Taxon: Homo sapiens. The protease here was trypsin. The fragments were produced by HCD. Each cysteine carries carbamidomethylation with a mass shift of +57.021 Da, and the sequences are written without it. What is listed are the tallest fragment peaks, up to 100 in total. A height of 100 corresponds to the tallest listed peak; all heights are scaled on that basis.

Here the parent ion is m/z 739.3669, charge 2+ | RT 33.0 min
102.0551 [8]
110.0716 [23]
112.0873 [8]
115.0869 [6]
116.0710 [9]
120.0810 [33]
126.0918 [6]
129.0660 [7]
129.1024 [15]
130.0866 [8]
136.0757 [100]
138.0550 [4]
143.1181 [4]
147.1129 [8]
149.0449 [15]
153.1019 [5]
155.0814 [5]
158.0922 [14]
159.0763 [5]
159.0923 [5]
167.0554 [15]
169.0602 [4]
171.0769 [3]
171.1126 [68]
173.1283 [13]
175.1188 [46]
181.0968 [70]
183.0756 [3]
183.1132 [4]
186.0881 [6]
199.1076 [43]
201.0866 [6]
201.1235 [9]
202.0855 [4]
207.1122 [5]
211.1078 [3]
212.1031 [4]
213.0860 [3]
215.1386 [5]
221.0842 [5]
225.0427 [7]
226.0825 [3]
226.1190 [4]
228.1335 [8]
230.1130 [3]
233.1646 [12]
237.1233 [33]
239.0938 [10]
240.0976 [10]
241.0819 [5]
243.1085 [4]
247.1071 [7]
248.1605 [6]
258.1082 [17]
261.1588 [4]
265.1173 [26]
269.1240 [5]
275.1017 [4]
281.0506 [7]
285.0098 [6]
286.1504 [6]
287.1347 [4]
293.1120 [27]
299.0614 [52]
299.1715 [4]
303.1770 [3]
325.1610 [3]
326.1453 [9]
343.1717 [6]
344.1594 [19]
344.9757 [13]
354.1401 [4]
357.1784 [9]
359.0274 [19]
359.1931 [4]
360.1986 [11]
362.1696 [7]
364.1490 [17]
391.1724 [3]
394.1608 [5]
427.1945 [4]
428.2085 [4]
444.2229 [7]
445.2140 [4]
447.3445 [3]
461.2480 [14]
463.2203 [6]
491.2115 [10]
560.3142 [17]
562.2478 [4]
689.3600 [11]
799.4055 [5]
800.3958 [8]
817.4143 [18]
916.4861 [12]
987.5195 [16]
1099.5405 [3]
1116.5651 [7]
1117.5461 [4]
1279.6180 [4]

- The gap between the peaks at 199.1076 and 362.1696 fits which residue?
  The separation is 163.0620, consistent with tyrosine (Y) at residue mass 163.0633.

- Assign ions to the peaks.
  Imm-Y 136.0757
b2-H2O 181.0968
a2 171.1126
y1 175.1188
b2 199.1076
int TY-CO 237.1233
int YE 293.1120
int TY 265.1173
b3-H2O 344.1594
y7 817.4143
int YEA 364.1490
y5 560.3142
int QE 258.1082
y9 987.5195
y4 461.2480
y1-NH3 158.0922
int VT-CO 173.1283
y8 916.4861
y3 360.1986
y6 689.3600
int QE-H2O 240.0976
b4 491.2115
int VQE 357.1784
int VT 201.1235
int VQ 228.1335
y7-NH3 800.3958
Imm-R-NH3 112.0873
Imm-E 102.0551
y10 1116.5651
b3 362.1696
y4-NH3 444.2229
int TY-H2O 247.1071
y2-NH3 286.1504
int GQ 186.0881
a4 463.2203
int EA 201.0866
y3-NH3 343.1717
int TYE 394.1608
y7-H2O 799.4055
int TGQ-H2O 269.1240
int TG 159.0763
y11 1279.6180
int VT-H2O 183.1132
b5 562.2478
int TGQ 287.1347
int AVQ 299.1715
int YE-H2O 275.1017
int EA-H2O 183.0756
y10-NH3 1099.5405
int QE-CO 230.1130
y2 303.1770

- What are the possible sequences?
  {"PTYEAVQEVTGQR": 0.99}

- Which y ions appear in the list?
  y1, y2, y3, y4, y5, y6, y7, y8, y9, y10 and y11.